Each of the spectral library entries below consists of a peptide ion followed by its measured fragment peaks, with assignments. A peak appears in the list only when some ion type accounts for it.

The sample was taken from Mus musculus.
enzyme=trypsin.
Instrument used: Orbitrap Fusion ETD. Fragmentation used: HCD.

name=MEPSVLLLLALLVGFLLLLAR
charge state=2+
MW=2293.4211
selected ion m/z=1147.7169
#	m/z	интенсивность	отнесение
1	120.081	60	Imm-F
2	175.119	98	y1+
3	266.148	87	internal-PSV-H2O
4	284.161	84	internal-PSV
5	359.241	95	y3+
6	397.245	105	internal-PSVL
7	472.329	72	y4+
8	585.416	123	y5+
9	623.416	126	internal-PSVLLL
10	657.331	92	b6+
11	770.411	166	b7+
12	845.566	311	y7+
13	883.496	196	b8+
14	902.584	999	y8+
15	996.572	166	b9+
16	1001.653	879	y9+
17	1067.614	278	b10+
18	1114.738	610	y10+
19	1180.710	116	b11+
20	1227.822	621	y11+
21	1298.862	695	y12+
22	1411.948	515	y13+
23	1525.031	347	y14+
24	1638.130	232	y15+
25	1751.166	124	y16+
//
Confidence: 0.99